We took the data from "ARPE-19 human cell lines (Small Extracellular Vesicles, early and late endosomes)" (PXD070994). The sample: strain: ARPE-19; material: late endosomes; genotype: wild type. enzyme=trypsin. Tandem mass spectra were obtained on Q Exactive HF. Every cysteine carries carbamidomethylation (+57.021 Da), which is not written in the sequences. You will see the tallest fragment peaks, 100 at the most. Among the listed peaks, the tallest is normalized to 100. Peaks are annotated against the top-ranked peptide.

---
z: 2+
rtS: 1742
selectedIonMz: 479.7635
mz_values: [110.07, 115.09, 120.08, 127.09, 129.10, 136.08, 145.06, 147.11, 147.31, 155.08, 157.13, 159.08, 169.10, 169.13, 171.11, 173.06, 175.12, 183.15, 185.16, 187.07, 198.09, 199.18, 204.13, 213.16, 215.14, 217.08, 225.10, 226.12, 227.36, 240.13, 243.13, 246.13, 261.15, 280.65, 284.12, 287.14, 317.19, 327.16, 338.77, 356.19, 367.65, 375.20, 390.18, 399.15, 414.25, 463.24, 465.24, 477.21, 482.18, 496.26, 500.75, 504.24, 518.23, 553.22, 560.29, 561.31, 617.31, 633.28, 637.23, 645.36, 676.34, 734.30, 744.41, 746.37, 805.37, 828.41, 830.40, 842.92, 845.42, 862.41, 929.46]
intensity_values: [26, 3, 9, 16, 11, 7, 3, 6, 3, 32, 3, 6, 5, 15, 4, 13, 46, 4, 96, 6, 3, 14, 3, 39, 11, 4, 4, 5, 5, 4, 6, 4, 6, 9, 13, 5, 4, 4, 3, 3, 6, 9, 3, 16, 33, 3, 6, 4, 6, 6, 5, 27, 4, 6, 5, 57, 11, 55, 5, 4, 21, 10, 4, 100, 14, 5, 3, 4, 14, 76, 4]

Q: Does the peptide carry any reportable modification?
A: No modifications to list.

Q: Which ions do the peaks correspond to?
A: 175.12 = y1 | 375.20 = y3 | 504.24 = y4 | 633.28 = y5 | 746.37 = y6 | 213.16 = b2 | 287.14 = y2-NH3 | 828.41 = y7-NH3 | 185.16 = a2

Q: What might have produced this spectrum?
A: LVIEEAER, probability 99%

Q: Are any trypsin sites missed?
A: Missed sites: 0.

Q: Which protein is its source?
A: T-complex protein 1 subunit delta (CCT4, P50991), residues 396 to 403.

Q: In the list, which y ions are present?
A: y1, y3, y4, y5 and y6.

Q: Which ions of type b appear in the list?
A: b2.